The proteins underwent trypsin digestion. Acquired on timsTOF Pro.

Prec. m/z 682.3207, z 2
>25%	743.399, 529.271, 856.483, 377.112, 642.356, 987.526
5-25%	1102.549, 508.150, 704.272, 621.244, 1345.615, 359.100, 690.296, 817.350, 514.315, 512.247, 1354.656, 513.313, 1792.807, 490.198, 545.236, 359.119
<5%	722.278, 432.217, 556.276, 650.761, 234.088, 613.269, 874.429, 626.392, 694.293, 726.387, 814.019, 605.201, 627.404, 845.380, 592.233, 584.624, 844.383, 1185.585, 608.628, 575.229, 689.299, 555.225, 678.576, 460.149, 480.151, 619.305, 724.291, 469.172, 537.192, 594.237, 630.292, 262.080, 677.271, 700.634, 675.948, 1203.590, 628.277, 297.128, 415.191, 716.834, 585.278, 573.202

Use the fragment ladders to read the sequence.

Precursor m/z 682.3207 at 2+ works out to 1362.627 Da neutral mass.

y ions: C-terminus first, starting mass water plus a proton (19.018):
y ion 432.217: +413.199 = a gap of unknown composition
y ion 529.271: +97.054 = P
y ion 642.356: +113.085 = L/I
y ion 743.399: +101.043 = T
y ion 856.483: +113.084 = L/I
y ion 987.526: +131.043 = M
y ion 1102.549: +115.023 = D
y ion 1203.590: +101.041 = T
Subtract the last y ion from the whole peptide (MH+): 160.04 = C(+57.02)

With a proton (1.007) as the starting point, the b ladder from the N-terminus reads:
b2 262.080: +261.073 = a gap, perhaps C(+57.02) + T, or M(+15.99) + N
b3 377.112: +115.032 = D
b4 508.150: +131.038 = M
b5 621.244: +113.094 = L/I
b6 722.278: +101.034 = T

Combined: C[Carbamidomethyl]TDMLTLP[gap 413.199]. These steps give only the mass of each gap. L stands for leucine or isoleucine, which have the same mass.

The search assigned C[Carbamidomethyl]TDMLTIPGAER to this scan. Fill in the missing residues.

GAER accounts for the 413.199 gap (calc. 413.202).
Calculated mass 1362.627 Da; observed 1362.627 Da.

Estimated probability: 99%
Peak annotations:
* 432.22 = y4
* 529.27 = y5
* 642.36 = y6
* 743.40 = y7
* 856.48 = y8
* 987.53 = y9
* 1102.55 = y10
* 1203.59 = y11
* 262.08 = b2
* 377.11 = b3
* 508.15 = b4
* 621.24 = b5
* 722.28 = b6
* 415.19 = y4-NH3
* 512.25 = y5-NH3
* 726.39 = y7-NH3
* 1185.59 = y11-H2O
* 359.10 = b3-H2O
* 704.27 = b6-H2O
* 817.35 = b7-H2O
* 234.09 = a2